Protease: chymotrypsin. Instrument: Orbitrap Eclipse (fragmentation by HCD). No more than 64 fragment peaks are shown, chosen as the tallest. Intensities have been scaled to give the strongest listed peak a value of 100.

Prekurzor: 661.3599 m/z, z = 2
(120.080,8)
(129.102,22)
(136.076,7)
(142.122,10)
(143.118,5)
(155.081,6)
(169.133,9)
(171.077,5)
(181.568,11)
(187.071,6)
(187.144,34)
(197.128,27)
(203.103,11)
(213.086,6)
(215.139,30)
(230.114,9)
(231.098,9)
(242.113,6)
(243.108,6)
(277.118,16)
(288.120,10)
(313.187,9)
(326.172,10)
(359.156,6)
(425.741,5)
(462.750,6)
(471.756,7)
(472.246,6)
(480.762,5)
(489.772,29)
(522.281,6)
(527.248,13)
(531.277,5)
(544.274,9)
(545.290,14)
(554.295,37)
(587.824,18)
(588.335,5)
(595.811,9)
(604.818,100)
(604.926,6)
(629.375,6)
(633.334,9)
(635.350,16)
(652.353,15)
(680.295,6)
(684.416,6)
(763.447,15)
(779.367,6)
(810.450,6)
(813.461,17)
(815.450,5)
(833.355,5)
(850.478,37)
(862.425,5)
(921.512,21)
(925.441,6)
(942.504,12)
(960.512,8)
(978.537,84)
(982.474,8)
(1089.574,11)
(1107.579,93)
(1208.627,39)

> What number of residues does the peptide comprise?
It has 12 residues.

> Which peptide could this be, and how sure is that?
ITEGASKRIAEF (confidence 0.99)

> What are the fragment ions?
635.350 y5, 763.447 y6, 850.478 y7, 425.741 y7^2+, 921.512 y8, 978.537 y9, 489.772 y9^2+, 1107.579 y10, 554.295 y10^2+, 1208.627 y11, 604.818 y11^2+, 215.139 b2, 277.118 y2-H2O, 480.762 y9-H2O^2+, 1089.574 y10-H2O, 545.290 y10-H2O^2+, 595.811 y11-H2O^2+, 197.128 b2-H2O, 326.172 b3-H2O, 187.144 a2, 652.353 parent-H2O^2+, 187.071 int. EG, 203.103 int. TE-CO, 213.086 int. TE-H2O, 231.098 int. TE, 288.120 int. TEG, 359.156 int. TEGA, 120.080 imm(F)